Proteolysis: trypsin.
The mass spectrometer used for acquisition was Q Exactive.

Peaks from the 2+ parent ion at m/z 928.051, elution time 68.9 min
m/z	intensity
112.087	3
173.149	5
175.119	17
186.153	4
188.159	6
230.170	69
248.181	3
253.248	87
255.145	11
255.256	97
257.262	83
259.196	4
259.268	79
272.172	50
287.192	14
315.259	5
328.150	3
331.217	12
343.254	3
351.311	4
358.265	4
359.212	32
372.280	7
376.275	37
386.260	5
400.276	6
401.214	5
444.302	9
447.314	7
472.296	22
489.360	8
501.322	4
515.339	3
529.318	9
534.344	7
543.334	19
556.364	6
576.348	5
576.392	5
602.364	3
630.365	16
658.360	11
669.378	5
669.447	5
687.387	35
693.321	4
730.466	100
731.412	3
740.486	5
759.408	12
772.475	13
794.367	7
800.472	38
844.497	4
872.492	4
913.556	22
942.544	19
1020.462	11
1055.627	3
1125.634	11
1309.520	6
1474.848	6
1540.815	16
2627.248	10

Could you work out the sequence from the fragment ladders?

The precursor's neutral mass is 1854.087 Da, given m/z 928.051 and charge 2+.

The y series goes from the C-terminus, and its starting value is water plus a proton (19.018):
y1 376.275: +357.257 = K(+229.16)
y2 489.360: +113.085 = L/I
y3 576.392: +87.032 = S
y5 730.466: +154.074 = a gap consistent with G + P
y7 942.544: +212.078 = a gap consistent with D + P
y8 1055.627: +113.083 = L/I
Between the last y ion and the whole peptide (MH+): 799.47 = an unresolved gap

b ions: N-terminus first, starting mass one proton (1.007):
b1 359.212: +358.205 = E with the terminal +229.16
b2 472.296: +113.084 = L/I
b3 543.334: +71.038 = A
b4 630.365: +87.031 = S
b5 687.387: +57.022 = G
b6 800.472: +113.085 = L/I
b7 913.556: +113.084 = L/I
b9 1125.634: +212.078 = a gap consistent with D + P

What the steps support is [+229.1629]-ELASGLL<gap 212.078><gap 154.074>SLK[+229.1629]; they leave the rest open. Any L could be I.

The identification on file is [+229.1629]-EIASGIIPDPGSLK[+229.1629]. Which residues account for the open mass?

PD accounts for the 212.078 gap (calc. 212.080).
PG accounts for the 154.074 gap (calc. 154.074).
Total: 1854.087 Da calculated, 1854.087 Da from the precursor.

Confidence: high
Annotated peaks:
230.170,tag ion
331.217,a1
358.265,y1-H2O
359.212,b1
376.275,y1
444.302,a2
472.296,b2
489.360,y2
515.339,a3
543.334,b3
576.348,y9-NH3²⁺
576.392,y3
630.365,b4
669.378,b5-H2O
687.387,b5
730.466,y5
772.475,a6
800.472,b6
913.556,b7
942.544,y7
1055.627,y8
1125.634,b9